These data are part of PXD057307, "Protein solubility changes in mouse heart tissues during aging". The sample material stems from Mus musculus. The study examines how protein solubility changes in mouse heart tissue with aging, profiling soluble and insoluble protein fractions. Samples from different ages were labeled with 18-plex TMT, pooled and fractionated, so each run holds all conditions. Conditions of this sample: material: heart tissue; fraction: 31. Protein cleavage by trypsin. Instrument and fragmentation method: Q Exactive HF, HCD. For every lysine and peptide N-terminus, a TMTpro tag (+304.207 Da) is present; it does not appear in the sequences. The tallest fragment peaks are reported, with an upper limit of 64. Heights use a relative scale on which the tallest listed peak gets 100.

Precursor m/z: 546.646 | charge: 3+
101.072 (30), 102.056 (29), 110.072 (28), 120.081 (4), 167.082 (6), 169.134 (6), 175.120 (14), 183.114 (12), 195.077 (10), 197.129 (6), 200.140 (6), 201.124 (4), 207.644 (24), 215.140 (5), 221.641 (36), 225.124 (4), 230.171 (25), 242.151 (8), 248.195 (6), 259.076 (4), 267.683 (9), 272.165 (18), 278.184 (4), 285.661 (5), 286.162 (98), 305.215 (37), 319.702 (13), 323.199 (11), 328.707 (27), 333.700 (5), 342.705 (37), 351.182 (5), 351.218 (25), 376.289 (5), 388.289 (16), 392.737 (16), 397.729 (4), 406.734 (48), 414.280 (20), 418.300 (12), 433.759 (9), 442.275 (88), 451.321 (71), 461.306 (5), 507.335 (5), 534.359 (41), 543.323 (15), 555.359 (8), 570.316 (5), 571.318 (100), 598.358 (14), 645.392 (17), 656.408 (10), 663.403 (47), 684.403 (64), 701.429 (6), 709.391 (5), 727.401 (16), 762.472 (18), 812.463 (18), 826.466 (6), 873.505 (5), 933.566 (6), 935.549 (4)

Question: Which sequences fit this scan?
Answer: HELQVEM[Oxidation]K (prob. 99%)

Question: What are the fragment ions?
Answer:
* 451.32 = y1+ +K
* 598.36 = y2+ +M[Oxidation]
* 727.40 = y3+ +E
* 826.47 = y4+ +V
* 442.28 = b1+ +H
* 221.64 = b1++
* 571.32 = b2+ +E
* 286.16 = b2++
* 684.40 = b3+ +L
* 342.71 = b3++
* 812.46 = b4+ +Q
* 406.73 = b4++
* 534.36 = y2-CH4SO+
* 663.40 = y3-CH4SO+
* 709.39 = y3-H2O+
* 762.47 = y4-CH4SO+
* 333.70 = b3-H2O++
* 397.73 = b4-H2O++
* 414.28 = a1+
* 543.32 = a2+
* 656.41 = a3+
* 242.15 = LQ internal
* 101.07 = Imm-Q
* 102.06 = Imm-E
* 110.07 = Imm-H
* 305.22 = intact tag

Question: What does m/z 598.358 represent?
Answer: m/z 598.358 is due to y2+, that is, the last 2 residues (MK), charge 1+.

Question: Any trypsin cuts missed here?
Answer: None.